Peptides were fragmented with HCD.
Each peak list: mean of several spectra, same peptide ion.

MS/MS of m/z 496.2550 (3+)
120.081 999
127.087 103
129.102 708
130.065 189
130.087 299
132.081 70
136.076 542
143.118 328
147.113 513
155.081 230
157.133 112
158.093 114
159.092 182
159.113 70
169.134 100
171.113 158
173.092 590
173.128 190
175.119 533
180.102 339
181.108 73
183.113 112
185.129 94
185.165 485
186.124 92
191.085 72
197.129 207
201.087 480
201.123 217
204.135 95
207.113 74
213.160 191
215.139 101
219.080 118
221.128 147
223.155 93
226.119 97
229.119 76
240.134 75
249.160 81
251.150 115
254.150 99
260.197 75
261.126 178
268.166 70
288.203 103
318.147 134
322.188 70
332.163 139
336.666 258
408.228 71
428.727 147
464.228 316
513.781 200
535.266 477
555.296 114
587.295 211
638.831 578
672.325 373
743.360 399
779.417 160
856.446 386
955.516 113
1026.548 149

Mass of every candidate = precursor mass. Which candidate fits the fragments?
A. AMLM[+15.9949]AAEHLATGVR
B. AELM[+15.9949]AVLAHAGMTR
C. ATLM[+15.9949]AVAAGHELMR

Option B. The matched b and y ions number 1 for A, 13 for B and 2 for C.

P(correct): 99%
Fragment assignments: y1+ 175.119, y4+ 464.228, y5+ 535.266, y6+ 672.325, y6++ 336.666, y7+ 743.360, y8+ 856.446, y8++ 428.727, y9+ 955.516, y10+ 1026.548, y10++ 513.781, y11++ 587.295, b2+ 201.087, y1-NH3+ 158.093, y11-CH4SO++ 555.296, a2+ 173.092, internal M[+15.9949]AV 318.147, internal LAH 322.188, internal LM[+15.9949]A 332.163